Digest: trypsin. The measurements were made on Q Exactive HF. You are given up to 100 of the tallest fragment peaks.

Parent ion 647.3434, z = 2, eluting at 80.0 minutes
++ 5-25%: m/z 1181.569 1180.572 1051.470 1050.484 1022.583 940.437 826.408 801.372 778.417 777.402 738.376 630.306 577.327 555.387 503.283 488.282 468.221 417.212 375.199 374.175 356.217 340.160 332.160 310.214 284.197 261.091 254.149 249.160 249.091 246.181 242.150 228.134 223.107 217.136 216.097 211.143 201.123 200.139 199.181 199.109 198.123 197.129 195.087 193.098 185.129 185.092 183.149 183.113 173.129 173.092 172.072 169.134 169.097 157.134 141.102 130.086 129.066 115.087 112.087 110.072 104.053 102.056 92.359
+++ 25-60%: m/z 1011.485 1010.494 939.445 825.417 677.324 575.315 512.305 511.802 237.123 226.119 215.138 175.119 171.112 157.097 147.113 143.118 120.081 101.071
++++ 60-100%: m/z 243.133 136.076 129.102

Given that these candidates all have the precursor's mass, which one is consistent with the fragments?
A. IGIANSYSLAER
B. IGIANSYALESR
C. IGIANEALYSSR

Candidate A. In terms of matched b and y ions, the counts are 10 for A, 8 for B and 6 for C.

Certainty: high, 99%
Peak assignments:
ion	m/z
Imm-E	102.056
Imm-R-NH3	112.087
Imm-Y	136.076
a2	143.118
b2	171.112
y1	175.119
int. GIA	242.150
b3	284.197
y3	375.199
y4	488.282
y5	575.315
y6	738.376
y7	825.417
y8	939.445
y9	1010.494